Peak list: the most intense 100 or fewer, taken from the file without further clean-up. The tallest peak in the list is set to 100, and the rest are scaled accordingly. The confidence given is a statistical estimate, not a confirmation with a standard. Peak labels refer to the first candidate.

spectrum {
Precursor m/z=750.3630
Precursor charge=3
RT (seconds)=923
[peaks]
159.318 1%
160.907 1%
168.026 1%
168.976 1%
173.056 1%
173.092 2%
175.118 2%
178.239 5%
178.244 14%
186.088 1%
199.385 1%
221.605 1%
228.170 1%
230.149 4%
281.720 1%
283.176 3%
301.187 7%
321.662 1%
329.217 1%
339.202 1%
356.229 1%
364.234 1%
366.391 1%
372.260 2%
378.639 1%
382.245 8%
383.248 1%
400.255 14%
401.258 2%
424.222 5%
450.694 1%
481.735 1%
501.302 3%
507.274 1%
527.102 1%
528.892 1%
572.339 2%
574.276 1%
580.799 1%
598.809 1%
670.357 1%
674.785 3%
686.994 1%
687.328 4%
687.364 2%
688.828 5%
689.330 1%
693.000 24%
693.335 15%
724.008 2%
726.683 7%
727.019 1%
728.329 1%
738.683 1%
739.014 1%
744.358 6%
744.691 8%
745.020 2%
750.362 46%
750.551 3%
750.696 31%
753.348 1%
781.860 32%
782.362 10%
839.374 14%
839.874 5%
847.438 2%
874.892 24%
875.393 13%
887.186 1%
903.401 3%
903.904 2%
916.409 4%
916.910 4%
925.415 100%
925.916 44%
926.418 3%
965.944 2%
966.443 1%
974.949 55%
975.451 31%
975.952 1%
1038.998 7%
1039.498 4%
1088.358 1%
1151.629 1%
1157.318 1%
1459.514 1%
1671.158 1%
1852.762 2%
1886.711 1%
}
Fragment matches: [(175.12, "y1 +R"), (847.44, "y7"), (424.22, "y7^2"), (481.74, "y8^2 +D"), (574.28, "y10^2 +GQ"), (688.83, "y12^2 +QT"), (753.35, "y13^2 +E"), (781.86, "y14^2 +G"), (839.37, "y15^2 +D"), (874.89, "y16^2 +A"), (925.42, "y17^2 +T"), (974.95, "y18^2 +V"), (1039.00, "y19^2 +K"), (693.00, "y19^3"), (726.68, "y20^3 +T"), (173.09, "b2 +AT"), (301.19, "b3 +K"), (400.26, "b4 +V"), (501.30, "b5 +T"), (572.34, "b6 +A"), (687.36, "b7 +D"), (916.41, "y17-H2O^2"), (965.94, "y18-H2O^2"), (283.18, "b3-H2O"), (382.25, "b4-H2O"), (372.26, "a4"), (744.36, "precursor-H2O^3"), (750.36, "precursor^3"), (173.06, "internal DG"), (186.09, "internal GQ"), (228.17, "internal KV"), (230.15, "internal TK"), (329.22, "internal TKV"), (383.25, "b4-H2O 13C"), (401.26, "b4 13C"), (689.33, "y12^2 13C"), (693.34, "y19^3 13C"), (727.02, "y20^3 13C"), (744.69, "precursor-H2O^3 13C"), (745.02, "precursor-H2O^3 13C2"), (750.70, "precursor^3 13C"), (782.36, "y14^2 13C"), (839.87, "y15^2 13C"), (875.39, "y16^2 13C"), (916.91, "y17-H2O^2 13C"), (925.92, "y17^2 13C"), (926.42, "y17^2 13C2"), (966.44, "y18-H2O^2 13C"), (975.45, "y18^2 13C"), (975.95, "y18^2 13C2"), (1039.50, "y19^2 13C")]
Interpretation: ATKVTADGEQTGQDAERTNTR
Est. probability: 99%
Modified residues: none
Formula: C88H149N31O38
Monoisotopic mass: 2248.0680 Da
Explained intensity: 89%
Backbone bonds with an ion: 13 of 20
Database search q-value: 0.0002
Source protein: Laminin subunit alpha-2 (LAMA2, P24043)
Protein's organism: Homo sapiens

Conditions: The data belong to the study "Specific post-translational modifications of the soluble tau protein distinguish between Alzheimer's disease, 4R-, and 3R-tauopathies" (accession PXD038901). The sample was sourced from Homo sapiens. The sample: material: post mortem brain cortex. Digestion: trypsin. Spectra were recorded on Orbitrap Fusion Lumos using HCD fragmentation.